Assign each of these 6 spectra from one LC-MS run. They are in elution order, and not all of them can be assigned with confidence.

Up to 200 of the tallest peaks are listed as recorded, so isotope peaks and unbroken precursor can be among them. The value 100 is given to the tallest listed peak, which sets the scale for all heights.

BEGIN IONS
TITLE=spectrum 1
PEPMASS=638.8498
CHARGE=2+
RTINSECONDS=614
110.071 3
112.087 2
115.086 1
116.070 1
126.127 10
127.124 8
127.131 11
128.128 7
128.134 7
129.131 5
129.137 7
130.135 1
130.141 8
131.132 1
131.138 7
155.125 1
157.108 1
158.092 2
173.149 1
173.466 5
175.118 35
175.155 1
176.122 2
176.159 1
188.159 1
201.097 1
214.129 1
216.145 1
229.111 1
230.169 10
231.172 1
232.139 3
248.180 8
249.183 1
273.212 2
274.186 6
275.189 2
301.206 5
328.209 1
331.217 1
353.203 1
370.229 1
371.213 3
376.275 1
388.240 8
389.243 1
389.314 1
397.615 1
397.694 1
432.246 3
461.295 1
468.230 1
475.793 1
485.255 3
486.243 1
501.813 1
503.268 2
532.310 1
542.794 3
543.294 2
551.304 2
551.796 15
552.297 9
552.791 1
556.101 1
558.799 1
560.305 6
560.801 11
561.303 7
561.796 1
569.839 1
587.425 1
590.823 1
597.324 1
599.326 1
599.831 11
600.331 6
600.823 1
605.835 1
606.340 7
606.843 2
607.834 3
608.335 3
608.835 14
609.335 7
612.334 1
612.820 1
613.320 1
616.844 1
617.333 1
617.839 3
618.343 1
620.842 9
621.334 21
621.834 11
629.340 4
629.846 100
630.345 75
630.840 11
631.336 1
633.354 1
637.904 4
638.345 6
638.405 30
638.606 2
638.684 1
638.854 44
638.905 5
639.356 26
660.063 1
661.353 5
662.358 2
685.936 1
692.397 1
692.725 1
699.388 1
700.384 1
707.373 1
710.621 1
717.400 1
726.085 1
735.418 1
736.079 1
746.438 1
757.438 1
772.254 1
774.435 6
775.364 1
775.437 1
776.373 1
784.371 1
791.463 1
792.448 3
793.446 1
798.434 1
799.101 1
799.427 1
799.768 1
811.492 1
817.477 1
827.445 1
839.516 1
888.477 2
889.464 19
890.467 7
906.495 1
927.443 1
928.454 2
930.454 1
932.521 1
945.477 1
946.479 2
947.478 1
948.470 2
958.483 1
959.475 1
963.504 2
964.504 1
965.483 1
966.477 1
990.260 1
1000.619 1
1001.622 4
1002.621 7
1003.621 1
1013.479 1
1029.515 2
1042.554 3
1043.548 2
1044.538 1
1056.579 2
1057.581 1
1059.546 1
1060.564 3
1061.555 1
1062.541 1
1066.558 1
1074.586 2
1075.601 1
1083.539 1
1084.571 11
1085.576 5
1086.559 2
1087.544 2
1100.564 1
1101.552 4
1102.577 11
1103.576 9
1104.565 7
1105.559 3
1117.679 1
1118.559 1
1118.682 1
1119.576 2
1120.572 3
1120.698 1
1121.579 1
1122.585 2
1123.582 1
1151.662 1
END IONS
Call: (tmt)-AMQTLN(deam)GRR (almost certain, 98%)
Mods: a TMT 6/10/11-plex tag on the N-terminus and deamidation on N6
Calculated monoisotopic mass: 1275.6920 Da
Mass error: -5.5 ppm
Fragment ions:
  112.087 immonium R-NH3
  126.127 reporter
  127.124 reporter
  127.131 reporter
  128.128 reporter
  128.134 reporter
  129.131 reporter
  129.137 reporter
  130.135 reporter
  130.141 reporter
  131.132 reporter
  131.138 reporter
  157.108 y1-H2O
  158.092 y1-NH3
  175.118 y1
  176.122 y1 isotope
  214.129 GR internal
  230.169 tag ion
  231.172 tag ion isotope
  273.212 a1
  301.206 b1
  331.217 y2
  370.229 y3-H2O
  371.213 y3-NH3
  388.240 y3
  389.243 y3 isotope
  432.246 b2
  485.255 y4-H2O
  486.243 y4-NH3
  503.268 y4
  532.310 a3
  542.794 b8-H2O 2+
  543.294 b8-H2O 2+ isotope
  551.796 b8 2+
  552.297 b8 2+ isotope
  560.305 b3
  599.326 y5-NH3
  629.846 precursor-H2O 2+
  630.345 precursor-H2O 2+ isotope
  633.354 a4
  638.854 precursor 2+
  639.356 precursor 2+ isotope
  661.353 b4
  662.358 b4 isotope
  699.388 y6-H2O
  717.400 y6
  746.438 a5
  774.435 b5
  775.437 b5 isotope
  827.445 y7-H2O
  889.464 b6
  890.467 b6 isotope
  946.479 b7
  947.478 b7 isotope
  958.483 y8-H2O
  959.475 y8-NH3
  1074.586 a8
  1084.571 b8-H2O
  1085.576 b8-H2O isotope
  1102.577 b8
  1103.576 b8 isotope

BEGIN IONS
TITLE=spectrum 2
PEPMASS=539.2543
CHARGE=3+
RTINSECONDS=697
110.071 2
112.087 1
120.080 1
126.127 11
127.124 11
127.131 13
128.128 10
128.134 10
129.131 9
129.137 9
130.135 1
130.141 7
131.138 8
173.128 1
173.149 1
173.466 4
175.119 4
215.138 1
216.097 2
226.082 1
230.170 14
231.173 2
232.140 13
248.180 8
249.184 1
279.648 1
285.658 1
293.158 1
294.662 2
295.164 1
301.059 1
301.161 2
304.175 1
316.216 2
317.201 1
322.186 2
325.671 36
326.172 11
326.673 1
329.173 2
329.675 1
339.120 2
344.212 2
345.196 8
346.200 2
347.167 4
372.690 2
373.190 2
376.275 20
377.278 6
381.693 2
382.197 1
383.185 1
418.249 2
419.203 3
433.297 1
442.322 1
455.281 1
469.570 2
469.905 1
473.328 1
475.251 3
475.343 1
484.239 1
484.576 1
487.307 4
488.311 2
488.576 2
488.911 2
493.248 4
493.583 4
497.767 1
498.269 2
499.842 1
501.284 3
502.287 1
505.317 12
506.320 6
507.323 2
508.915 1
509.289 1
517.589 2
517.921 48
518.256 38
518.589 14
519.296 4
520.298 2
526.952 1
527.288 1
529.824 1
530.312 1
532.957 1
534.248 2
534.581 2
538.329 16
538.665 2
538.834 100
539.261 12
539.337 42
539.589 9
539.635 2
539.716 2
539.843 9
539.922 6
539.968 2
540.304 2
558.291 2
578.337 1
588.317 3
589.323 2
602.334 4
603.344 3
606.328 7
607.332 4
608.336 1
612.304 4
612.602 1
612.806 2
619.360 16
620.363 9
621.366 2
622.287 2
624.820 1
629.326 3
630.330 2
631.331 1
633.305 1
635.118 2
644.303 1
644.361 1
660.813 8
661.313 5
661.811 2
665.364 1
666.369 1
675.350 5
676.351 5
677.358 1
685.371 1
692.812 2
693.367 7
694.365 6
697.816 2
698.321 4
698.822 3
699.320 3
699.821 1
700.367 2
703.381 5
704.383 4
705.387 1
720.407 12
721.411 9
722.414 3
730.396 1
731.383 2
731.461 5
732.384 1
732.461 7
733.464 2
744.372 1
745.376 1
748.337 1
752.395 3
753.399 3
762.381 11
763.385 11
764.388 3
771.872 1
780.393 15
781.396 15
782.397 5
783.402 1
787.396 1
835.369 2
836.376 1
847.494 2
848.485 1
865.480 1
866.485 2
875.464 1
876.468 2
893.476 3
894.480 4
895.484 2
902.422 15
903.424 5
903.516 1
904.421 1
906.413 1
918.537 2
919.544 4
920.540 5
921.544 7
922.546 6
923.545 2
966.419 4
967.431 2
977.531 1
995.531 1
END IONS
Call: (tmt)-NMM(ox)AASDFRN(deam)GR (highly likely, 95%)
Mods: a TMT 6/10/11-plex tag on the N-terminus, oxidation on M3 and deamidation on N10
Calculated monoisotopic mass: 1614.7446 Da
Mass error: -2.2 ppm
Fragment ions:
  112.087 immonium R-NH3
  120.080 immonium F
  126.127 reporter
  127.124 reporter
  127.131 reporter
  128.128 reporter
  128.134 reporter
  129.131 reporter
  129.137 reporter
  130.135 reporter
  130.141 reporter
  131.138 reporter
  175.119 y1
  230.170 tag ion
  231.173 tag ion isotope
  232.140 y2
  316.216 a1
  325.671 y5 2+
  326.172 y5 2+ isotope
  326.673 y5 2+ 2nd isotope
  344.212 b1
  347.167 y3
  383.185 y6 2+
  475.251 b2
  517.921 precursor-CH4SO 3+
  518.256 precursor-CH4SO 3+ isotope
  518.589 precursor-CH4SO 3+ 2nd isotope
  558.291 b3-CH4SO
  622.287 b3
  629.326 b4-CH4SO
  630.330 b4-CH4SO isotope
  631.331 b4-CH4SO 2nd isotope
  633.305 y5-NH3
  692.812 b10 2+
  700.367 b5-CH4SO
  748.337 y6-NH3
  787.396 b6-CH4SO
  835.369 y7-NH3
  836.376 y7-NH3 isotope
  902.422 b7-CH4SO
  903.424 b7-CH4SO isotope
  904.421 b7-CH4SO 2nd isotope
  966.419 b7
  967.431 b7 isotope

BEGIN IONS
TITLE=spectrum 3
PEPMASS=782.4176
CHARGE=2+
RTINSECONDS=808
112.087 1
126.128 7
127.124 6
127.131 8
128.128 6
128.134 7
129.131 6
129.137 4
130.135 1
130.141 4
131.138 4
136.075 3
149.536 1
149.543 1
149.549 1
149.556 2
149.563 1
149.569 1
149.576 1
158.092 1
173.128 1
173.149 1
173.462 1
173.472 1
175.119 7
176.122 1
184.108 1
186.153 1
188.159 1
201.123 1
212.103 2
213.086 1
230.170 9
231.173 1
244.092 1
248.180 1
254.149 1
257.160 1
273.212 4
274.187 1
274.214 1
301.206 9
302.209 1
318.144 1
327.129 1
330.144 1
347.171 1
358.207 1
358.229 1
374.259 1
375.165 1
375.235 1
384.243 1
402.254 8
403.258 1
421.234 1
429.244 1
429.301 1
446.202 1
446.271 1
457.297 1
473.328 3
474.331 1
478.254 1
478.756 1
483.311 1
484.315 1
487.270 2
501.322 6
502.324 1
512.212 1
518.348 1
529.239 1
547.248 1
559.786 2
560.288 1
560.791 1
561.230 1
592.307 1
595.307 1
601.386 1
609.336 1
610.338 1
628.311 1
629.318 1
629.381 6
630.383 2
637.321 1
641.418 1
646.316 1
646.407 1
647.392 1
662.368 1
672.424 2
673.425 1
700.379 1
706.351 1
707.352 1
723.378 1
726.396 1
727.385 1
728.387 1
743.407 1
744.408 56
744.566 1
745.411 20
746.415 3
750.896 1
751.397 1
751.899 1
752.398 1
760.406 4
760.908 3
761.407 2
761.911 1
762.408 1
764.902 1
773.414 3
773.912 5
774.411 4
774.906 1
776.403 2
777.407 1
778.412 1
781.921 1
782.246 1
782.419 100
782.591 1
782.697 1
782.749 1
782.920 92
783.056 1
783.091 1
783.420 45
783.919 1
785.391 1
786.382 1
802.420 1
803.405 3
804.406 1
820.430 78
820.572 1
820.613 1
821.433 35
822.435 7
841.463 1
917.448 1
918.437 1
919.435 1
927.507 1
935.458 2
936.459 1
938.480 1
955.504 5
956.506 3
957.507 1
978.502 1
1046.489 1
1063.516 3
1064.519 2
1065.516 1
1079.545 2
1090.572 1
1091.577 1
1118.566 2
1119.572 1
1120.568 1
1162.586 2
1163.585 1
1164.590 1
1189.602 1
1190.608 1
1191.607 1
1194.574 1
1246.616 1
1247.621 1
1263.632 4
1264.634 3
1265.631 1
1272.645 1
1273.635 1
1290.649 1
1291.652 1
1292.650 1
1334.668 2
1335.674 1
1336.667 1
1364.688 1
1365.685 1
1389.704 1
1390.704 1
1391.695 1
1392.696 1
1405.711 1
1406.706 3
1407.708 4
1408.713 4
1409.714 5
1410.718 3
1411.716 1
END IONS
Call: (tmt)-ATVQDPNYATVR (almost certain, 99%)
Mods: a TMT 6/10/11-plex tag on the N-terminus
Calculated monoisotopic mass: 1562.8256 Da
Mass error: -3.1 ppm
Termini: one end was not made by the enzyme
Fragment ions:
  112.087 immonium R-NH3
  126.128 reporter
  127.124 reporter
  127.131 reporter
  128.128 reporter
  128.134 reporter
  129.131 reporter
  129.137 reporter
  130.135 reporter
  130.141 reporter
  131.138 reporter
  136.075 immonium Y
  158.092 y1-NH3
  173.128 TV-CO internal
  175.119 y1
  176.122 y1 isotope
  184.108 PN-CO internal
  201.123 TV internal
  212.103 PN internal
  213.086 DP internal
  230.170 tag ion
  231.173 tag ion isotope
  244.092 QD internal
  257.160 y2-NH3
  273.212 a1
  274.187 y2
  274.214 a1 isotope
  301.206 b1
  302.209 b1 isotope
  327.129 DPN internal
  358.207 y3-NH3
  374.259 a2
  375.165 PNY internal
  375.235 y3
  384.243 b2-H2O
  402.254 b2
  403.258 b2 isotope
  429.244 y4-NH3
  446.202 PNYA internal
  446.271 y4
  473.328 a3
  474.331 a3 isotope
  483.311 b3-H2O
  484.315 b3-H2O isotope
  501.322 b3
  502.324 b3 isotope
  547.248 PNYAT internal
  592.307 y5-NH3
  601.386 a4
  609.336 y5
  610.338 y5 isotope
  629.381 b4
  630.383 b4 isotope
  646.316 PNYATV internal
  706.351 y6-NH3
  707.352 y6-NH3 isotope
  723.378 y6
  726.396 b5-H2O
  727.385 b5-NH3
  728.387 b5-NH3 isotope
  744.408 b5
  745.411 b5 isotope
  746.415 b5 2nd isotope
  773.414 precursor-H2O 2+
  773.912 precursor-NH3 2+
  774.411 precursor-NH3 2+ isotope
  782.419 precursor 2+
  802.420 y7-H2O
  803.405 y7-NH3
  804.406 y7-NH3 isotope
  820.430 y7
  821.433 y7 isotope
  822.435 y7 2nd isotope
  841.463 b6
  917.448 y8-H2O
  918.437 y8-NH3
  919.435 y8-NH3 isotope
  927.507 a7
  935.458 y8
  936.459 y8 isotope
  938.480 b7-NH3
  955.504 b7
  956.506 b7 isotope
  957.507 b7 2nd isotope
  1046.489 y9-NH3
  1063.516 y9
  1064.519 y9 isotope
  1065.516 y9 2nd isotope
  1090.572 a8
  1091.577 a8 isotope
  1118.566 b8
  1119.572 b8 isotope
  1120.568 b8 2nd isotope
  1162.586 y10
  1163.585 y10 isotope
  1164.590 y10 2nd isotope
  1189.602 b9
  1190.608 b9 isotope
  1191.607 b9 2nd isotope
  1263.632 y11
  1264.634 y11 isotope
  1265.631 y11 2nd isotope
  1272.645 b10-H2O
  1290.649 b10
  1291.652 b10 isotope
  1292.650 b10 2nd isotope

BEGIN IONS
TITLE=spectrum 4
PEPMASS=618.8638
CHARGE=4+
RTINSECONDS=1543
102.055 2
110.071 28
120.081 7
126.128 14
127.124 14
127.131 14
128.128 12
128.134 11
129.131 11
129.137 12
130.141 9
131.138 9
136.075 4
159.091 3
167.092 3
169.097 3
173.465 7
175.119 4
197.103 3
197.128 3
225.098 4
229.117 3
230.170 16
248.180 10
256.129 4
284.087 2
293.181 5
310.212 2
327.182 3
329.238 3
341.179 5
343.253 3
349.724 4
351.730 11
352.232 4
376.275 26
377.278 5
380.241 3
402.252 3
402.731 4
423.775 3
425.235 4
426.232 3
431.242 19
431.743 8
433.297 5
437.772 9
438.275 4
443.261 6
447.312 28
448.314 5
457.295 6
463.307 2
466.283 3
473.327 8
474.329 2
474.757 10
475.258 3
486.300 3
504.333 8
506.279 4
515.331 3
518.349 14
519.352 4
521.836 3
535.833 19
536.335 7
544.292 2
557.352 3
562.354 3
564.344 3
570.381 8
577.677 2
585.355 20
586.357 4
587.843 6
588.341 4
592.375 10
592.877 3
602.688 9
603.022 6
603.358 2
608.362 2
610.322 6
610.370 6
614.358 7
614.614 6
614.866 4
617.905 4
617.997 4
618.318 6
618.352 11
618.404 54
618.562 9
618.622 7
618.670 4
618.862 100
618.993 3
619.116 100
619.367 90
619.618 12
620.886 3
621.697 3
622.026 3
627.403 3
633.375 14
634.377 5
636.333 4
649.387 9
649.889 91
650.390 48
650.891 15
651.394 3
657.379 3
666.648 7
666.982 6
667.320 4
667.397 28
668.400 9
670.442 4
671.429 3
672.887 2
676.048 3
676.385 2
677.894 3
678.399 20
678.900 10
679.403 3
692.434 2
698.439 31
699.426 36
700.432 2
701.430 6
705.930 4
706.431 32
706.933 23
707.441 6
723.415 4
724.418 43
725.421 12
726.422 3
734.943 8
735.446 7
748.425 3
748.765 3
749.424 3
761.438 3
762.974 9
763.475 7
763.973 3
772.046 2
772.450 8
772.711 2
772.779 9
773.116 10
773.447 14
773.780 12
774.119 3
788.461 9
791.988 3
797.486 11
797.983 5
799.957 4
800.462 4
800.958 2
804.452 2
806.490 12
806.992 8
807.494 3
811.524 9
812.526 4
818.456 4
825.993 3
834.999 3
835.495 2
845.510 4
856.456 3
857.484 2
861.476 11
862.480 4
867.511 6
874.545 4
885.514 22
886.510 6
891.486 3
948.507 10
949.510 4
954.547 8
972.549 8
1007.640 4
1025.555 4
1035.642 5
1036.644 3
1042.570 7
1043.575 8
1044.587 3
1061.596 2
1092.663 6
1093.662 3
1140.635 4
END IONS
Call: (tmt)-K(tmt)DTAPVIDLLSH(cam)GYAK(tmt) (more likely than not, 70%)
Fragment ions:
  110.071 immonium H
  126.128 reporter
  127.124 reporter
  127.131 reporter
  128.128 reporter
  128.134 reporter
  129.131 reporter
  129.137 reporter
  130.141 reporter
  131.138 reporter
  136.075 immonium Y
  169.097 AP internal
  197.128 PV internal
  229.117 ID internal
  230.170 tag ion
  310.212 PVI internal
  351.730 b2 2+
  352.232 b2 2+ isotope
  376.275 y1
  377.278 y1 isotope
  402.252 b3 2+
  431.242 y5 2+
  431.743 y5 2+ isotope
  437.772 b4 2+
  438.275 b4 2+ isotope
  447.312 y2
  448.314 y2 isotope
  474.757 y6 2+
  475.258 y6 2+ isotope
  486.300 b5 2+
  535.833 b6 2+
  536.335 b6 2+ isotope
  587.843 y8 2+
  588.341 y8 2+ isotope
  592.375 b7 2+
  592.877 b7 2+ isotope
  602.688 b12 3+
  603.022 b12 3+ isotope
  603.358 b12 3+ 2nd isotope
  610.370 y3
  614.358 precursor-H2O 4+
  614.614 precursor-NH3 4+
  614.866 precursor-NH3 4+ isotope
  618.862 precursor 4+
  619.116 precursor 4+ isotope
  619.367 precursor 4+ 2nd isotope
  619.618 precursor 4+ 3rd isotope
  621.697 b13 3+
  622.026 b13 3+ isotope
  649.387 y4-H2O
  649.889 b8 2+
  650.390 b8 2+ isotope
  650.891 b8 2+ 2nd isotope
  651.394 b8 2+ 3rd isotope
  667.397 y4
  668.400 y4 isotope
  676.048 b14 3+
  676.385 b14 3+ isotope
  706.431 b9 2+
  706.933 b9 2+ isotope
  762.974 b10 2+
  763.475 b10 2+ isotope
  763.973 b10 2+ 2nd isotope
  797.486 b11-H2O 2+
  797.983 b11-H2O 2+ isotope
  799.957 y12 2+
  800.462 y12 2+ isotope
  800.958 y12 2+ 2nd isotope
  806.490 b11 2+
  806.992 b11 2+ isotope
  807.494 b11 2+ 2nd isotope
  861.476 y5
  862.480 y5 isotope
  874.545 b4
  948.507 y6
  949.510 y6 isotope
  1043.575 y7-H2O
  1044.587 y7-H2O isotope
  1061.596 y7

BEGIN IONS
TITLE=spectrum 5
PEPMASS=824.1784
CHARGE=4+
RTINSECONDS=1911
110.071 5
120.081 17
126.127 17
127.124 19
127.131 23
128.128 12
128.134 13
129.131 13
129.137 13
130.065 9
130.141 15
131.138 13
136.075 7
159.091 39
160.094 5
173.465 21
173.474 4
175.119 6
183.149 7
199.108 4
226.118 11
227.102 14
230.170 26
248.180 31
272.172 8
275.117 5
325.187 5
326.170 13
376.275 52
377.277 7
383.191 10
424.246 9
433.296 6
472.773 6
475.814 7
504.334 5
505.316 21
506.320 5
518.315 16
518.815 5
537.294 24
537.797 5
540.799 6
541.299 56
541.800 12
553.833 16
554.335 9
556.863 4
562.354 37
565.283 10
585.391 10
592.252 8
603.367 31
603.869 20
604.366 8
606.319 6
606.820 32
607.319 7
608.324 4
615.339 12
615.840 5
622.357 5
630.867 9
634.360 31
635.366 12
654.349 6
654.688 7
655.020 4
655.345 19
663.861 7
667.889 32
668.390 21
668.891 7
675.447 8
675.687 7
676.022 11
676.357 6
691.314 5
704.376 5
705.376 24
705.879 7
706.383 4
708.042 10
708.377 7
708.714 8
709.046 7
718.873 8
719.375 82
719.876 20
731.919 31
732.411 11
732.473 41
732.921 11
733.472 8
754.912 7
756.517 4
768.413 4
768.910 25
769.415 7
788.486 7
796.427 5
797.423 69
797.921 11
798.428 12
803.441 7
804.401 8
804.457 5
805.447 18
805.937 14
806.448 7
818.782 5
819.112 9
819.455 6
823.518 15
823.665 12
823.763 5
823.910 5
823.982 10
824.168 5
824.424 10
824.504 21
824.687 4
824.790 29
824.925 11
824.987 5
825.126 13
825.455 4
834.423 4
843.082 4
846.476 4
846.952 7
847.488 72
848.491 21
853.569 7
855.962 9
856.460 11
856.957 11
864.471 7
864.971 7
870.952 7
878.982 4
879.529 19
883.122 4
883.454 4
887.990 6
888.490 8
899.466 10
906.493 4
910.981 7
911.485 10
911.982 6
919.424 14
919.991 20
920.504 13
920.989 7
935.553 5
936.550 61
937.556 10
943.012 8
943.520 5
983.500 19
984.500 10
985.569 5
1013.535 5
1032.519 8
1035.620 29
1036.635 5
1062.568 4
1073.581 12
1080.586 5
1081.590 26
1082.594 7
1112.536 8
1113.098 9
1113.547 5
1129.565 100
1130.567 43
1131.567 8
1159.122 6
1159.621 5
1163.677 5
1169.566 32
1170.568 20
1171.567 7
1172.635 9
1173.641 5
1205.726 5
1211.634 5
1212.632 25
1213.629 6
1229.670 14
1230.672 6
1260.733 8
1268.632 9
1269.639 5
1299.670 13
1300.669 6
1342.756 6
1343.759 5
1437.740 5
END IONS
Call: (tmt)-K(tmt)VAYDAVEQM(ox)TQWVGEWYEEK(tmt) selected as M+1 (almost certain, 99%)
Mods: a TMT 6/10/11-plex tag on the N-terminus, a TMT 6/10/11-plex tag on K1, oxidation on M10 and a TMT 6/10/11-plex tag on K21
Calculated monoisotopic mass: 3291.6731 Da
Fragment ions:
  126.127 reporter
  127.124 reporter
  127.131 reporter
  128.128 reporter
  128.134 reporter
  129.131 reporter
  129.137 reporter
  130.141 reporter
  131.138 reporter
  136.075 immonium Y
  159.091 immonium W
  160.094 immonium W isotope
  230.170 tag ion
  376.275 y1
  377.277 y1 isotope
  505.316 y2
  506.320 y2 isotope
  518.315 b5 2+
  518.815 b5 2+ isotope
  553.833 b6 2+
  554.335 b6 2+ isotope
  603.367 b7 2+
  603.869 b7 2+ isotope
  604.366 b7 2+ 2nd isotope
  634.360 y3
  635.366 y3 isotope
  667.889 b8 2+
  668.390 b8 2+ isotope
  668.891 b8 2+ 2nd isotope
  731.919 b9 2+
  796.427 b10-H2O 2+
  797.423 y4
  798.428 y4 isotope
  846.952 b11-H2O 2+
  855.962 b11 2+
  856.460 b11 2+ isotope
  856.957 b11 2+ 2nd isotope
  910.981 b12-H2O 2+
  911.485 b12-H2O 2+ isotope
  911.982 b12-H2O 2+ 2nd isotope
  919.991 b12 2+
  983.500 y5
  984.500 y5 isotope
  1035.620 b5
  1062.568 b14 2+
  1112.536 y6
  1113.547 y6 isotope
  1169.566 y7
  1170.568 y7 isotope
  1171.567 y7 2nd isotope
  1205.726 b7
  1268.632 y8
  1269.639 y8 isotope

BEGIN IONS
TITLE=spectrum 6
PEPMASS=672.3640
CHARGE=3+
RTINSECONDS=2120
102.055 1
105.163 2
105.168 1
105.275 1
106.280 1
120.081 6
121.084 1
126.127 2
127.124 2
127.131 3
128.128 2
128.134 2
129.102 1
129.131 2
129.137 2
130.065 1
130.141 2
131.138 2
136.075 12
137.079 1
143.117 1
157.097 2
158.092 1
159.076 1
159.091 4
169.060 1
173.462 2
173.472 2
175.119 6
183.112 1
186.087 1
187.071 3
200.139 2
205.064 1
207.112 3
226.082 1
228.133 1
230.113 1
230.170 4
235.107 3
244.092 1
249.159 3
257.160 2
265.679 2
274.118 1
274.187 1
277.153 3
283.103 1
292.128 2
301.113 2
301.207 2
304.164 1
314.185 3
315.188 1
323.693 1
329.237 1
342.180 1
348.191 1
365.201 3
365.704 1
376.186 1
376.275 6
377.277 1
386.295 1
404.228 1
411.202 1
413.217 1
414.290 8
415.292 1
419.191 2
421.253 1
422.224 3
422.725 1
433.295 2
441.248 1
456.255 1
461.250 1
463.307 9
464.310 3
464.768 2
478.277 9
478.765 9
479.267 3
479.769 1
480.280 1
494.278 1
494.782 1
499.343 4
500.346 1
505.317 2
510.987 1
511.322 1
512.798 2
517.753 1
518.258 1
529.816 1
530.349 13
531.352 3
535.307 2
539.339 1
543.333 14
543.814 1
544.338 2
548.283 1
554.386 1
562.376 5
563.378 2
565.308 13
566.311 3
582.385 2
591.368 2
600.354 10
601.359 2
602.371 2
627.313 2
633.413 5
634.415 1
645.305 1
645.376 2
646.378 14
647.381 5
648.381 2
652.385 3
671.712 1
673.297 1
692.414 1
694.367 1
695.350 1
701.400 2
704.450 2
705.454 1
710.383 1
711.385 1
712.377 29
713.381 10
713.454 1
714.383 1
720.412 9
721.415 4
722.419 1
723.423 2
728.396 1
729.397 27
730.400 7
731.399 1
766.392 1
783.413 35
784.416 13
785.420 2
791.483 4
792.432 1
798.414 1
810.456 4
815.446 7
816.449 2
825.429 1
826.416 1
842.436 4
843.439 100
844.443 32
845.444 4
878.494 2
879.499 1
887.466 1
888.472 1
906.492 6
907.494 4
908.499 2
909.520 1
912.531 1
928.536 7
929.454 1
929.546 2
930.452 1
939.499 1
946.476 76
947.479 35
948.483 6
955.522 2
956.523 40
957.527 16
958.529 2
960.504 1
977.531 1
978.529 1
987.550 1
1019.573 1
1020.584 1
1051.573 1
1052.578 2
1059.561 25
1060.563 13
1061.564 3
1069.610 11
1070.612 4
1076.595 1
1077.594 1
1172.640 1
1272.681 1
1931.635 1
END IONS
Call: (tmt)-AIQ(deam)GENIIYAFSGFVR (almost certain, 99%)
Mods: a TMT 6/10/11-plex tag on the N-terminus and deamidation on Q3
Calculated monoisotopic mass: 2014.0727 Da
Mass error: -1.2 ppm
Fragment ions:
  102.055 immonium E
  120.081 immonium F
  121.084 immonium F isotope
  126.127 reporter
  127.124 reporter
  127.131 reporter
  128.128 reporter
  128.134 reporter
  129.131 reporter
  129.137 reporter
  130.141 reporter
  131.138 reporter
  136.075 immonium Y
  137.079 immonium Y isotope
  158.092 y1-NH3
  159.076 Q(deam)G-CO internal
  175.119 y1
  187.071 Q(deam)G internal
  200.139 NI-CO internal
  207.112 YA-CO internal
  226.082 EN-H2O internal
  228.133 NI internal
  230.170 tag ion
  235.107 YA internal
  244.092 EN internal
  249.159 IY-CO internal
  257.160 y2-NH3
  274.118 FSG-H2O internal
  274.187 y2
  277.153 IY internal
  283.103 GEN-H2O internal
  292.128 FSG internal
  301.113 GEN internal
  301.207 b1
  304.164 GFV internal
  348.191 IYA internal
  386.295 a2
  404.228 y3-NH3
  414.290 b2
  415.292 b2 isotope
  421.253 y3
  461.250 y4-NH3
  478.277 y4
  543.333 b3
  544.338 b3 isotope
  548.283 y5-NH3
  565.308 y5
  566.311 y5 isotope
  600.354 b4
  601.359 b4 isotope
  694.367 y6-H2O
  695.350 y6-NH3
  701.400 a5
  711.385 b5-H2O
  712.377 y6
  713.381 y6 isotope
  714.383 y6 2nd isotope
  729.397 b5
  730.400 b5 isotope
  731.399 b5 2nd isotope
  766.392 y7-NH3
  783.413 y7
  784.416 y7 isotope
  785.420 y7 2nd isotope
  815.446 a6
  816.449 a6 isotope
  825.429 b6-H2O
  826.416 b6-NH3
  843.439 b6
  844.443 b6 isotope
  845.444 b6 2nd isotope
  929.454 y8-NH3
  930.452 y8-NH3 isotope
  939.499 b7-NH3
  946.476 y8
  947.479 y8 isotope
  948.483 y8 2nd isotope
  956.523 b7
  957.527 b7 isotope
  958.529 b7 2nd isotope
  1052.578 b8-NH3
  1059.561 y9
  1060.563 y9 isotope
  1061.564 y9 2nd isotope
  1069.610 b8
  1070.612 b8 isotope
  1172.640 y10

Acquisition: Sample from Thermochaetoides thermophila. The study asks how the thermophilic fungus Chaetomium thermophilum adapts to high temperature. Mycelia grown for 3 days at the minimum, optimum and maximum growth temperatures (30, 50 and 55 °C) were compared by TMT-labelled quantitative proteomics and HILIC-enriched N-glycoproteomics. Experimental condition: strain: CGMCC 3.17990; material: mycelium; medium: CCM medium; time: 3 days growth; temperature: 30, 50 and 55 °C mixed in one TMT set; fraction: 16. Cleaved with trypsin. Acquisition details: instrument Q Exactive Plus, fragmentation HCD.